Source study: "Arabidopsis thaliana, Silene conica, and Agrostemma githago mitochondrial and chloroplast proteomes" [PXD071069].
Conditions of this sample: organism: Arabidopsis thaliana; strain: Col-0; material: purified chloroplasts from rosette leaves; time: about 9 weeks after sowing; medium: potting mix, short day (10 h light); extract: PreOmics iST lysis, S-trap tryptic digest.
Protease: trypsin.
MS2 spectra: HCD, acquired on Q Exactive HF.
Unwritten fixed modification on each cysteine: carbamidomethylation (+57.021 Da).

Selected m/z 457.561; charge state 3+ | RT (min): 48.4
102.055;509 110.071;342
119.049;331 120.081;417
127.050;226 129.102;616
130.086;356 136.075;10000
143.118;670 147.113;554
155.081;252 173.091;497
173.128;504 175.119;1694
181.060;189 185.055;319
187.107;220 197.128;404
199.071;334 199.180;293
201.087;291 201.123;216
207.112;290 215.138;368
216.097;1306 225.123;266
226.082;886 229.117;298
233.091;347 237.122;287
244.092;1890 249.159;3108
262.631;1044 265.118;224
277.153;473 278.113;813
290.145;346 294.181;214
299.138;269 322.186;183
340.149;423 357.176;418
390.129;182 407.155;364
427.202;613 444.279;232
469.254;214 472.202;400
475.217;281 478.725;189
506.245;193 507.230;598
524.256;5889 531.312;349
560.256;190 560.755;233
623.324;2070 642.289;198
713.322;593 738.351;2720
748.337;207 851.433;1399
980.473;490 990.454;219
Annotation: 175.119 is y1 +R, 290.145 is y2 +D, 427.202 is y3 +H, 524.256 is y4 +P, 262.631 is y4^2+, 623.324 is y5 +V, 738.351 is y6 +D, 851.433 is y7 +I, 980.473 is y8 +E, 277.153 is b2 +LY, 506.245 is y4-18, 507.230 is y4-17, 249.159 is a2, 197.128 is internal-VP, 201.123 is internal-ID-28, 216.097 is internal-NE-28, 226.082 is internal-NE-18, 229.117 is internal-ID, 244.092 is internal-NE, 278.113 is internal-YN, 357.176 is internal-NEI, 407.155 is internal-YNE, 472.202 is internal-NEID, 102.055 is imm(E), 110.071 is imm(H), 136.075 is imm(Y)
Rank 1: LYNEIDVPHDR (confidence 0.99)
Elemental formula: C60H91N17O20
Backbone bonds with an ion: 9 of 10
Precursor neutral mass: 1369.661 Da
Residues whose order the peaks leave open: L1-Y2